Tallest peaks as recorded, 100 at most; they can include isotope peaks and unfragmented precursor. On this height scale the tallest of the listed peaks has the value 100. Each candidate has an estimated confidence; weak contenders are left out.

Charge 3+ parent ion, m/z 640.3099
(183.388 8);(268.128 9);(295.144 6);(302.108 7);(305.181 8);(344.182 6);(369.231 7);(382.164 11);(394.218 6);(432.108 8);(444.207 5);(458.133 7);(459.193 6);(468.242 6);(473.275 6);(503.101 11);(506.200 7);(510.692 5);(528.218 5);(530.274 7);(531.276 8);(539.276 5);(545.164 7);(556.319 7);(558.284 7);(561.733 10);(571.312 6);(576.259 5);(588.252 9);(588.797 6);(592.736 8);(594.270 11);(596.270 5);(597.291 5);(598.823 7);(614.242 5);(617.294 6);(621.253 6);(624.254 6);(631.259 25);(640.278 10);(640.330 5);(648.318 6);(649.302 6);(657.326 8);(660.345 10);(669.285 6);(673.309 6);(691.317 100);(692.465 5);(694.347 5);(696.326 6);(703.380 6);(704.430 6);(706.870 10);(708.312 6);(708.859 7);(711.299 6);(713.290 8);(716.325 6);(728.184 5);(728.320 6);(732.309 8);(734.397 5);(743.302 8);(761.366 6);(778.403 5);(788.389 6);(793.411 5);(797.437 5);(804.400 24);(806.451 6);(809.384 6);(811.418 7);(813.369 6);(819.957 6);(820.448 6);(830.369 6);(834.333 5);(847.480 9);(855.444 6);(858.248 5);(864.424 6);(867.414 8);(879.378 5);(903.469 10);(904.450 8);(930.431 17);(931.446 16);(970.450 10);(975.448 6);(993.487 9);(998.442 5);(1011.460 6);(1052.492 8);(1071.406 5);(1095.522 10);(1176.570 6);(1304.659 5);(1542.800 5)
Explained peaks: 594.270: y5; 691.317: y6; 804.400: y7; 903.469: y8; 1176.570: y10; 588.797: y10++; 657.326: y11++; 867.414: y15++; 830.369: b8; 506.200: y4-NH3; 576.259: y5-H2O; 673.309: y6-H2O; 648.318: y11-H2O++; 809.384: y14-NH3++; 268.128: b3-NH3; 998.442: b9-H2O
What it could be:
1. NAVSYAHSWVLPATSC(cam)R (99%)
Mods: carbamidomethylation on C16 | Chemical formula: C84H127N25O25S | Theoretical neutral mass: 1917.9156 Da | Intensity explained: 27% | Cleavages seen: 8 of 16 | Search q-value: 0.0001 | Protein: Vitellogenin-1-like (LOC116055247, A0A8D0DBR7) | Protein positions: 1573-1589 | Precursor neutral mass: 1917.908 Da

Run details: The proteins had been digested by trypsin. Recorded on timsTOF Pro.